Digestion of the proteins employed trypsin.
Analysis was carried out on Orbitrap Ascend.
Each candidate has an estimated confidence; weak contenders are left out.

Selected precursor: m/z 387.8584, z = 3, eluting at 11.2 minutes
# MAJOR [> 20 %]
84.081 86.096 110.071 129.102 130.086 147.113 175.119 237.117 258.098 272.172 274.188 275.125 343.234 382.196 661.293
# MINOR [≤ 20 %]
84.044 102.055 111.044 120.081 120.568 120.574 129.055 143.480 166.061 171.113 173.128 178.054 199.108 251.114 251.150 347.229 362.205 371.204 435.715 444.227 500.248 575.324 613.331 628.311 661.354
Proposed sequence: HHPENEASIK
Confidence: highly likely, 90%
Chemical formula: C49H76N16O17
Calculated mass: 1160.5574 Da
Precursor mass error: -3.5 ppm
Matched intensity: 46%
Bond coverage: 4 of 9
Ions assigned:
86.096 L/I immonium
110.071 H immonium
84.081 K-NH3 immonium
129.102 y1-H2O
147.113 y1
275.125 b2
130.086 y1-NH3
84.044 E-H2O immonium
661.354 y6
102.055 E immonium
444.227 y8^2+
347.229 y3
435.715 y8-NH3^2+
251.114 b4^2+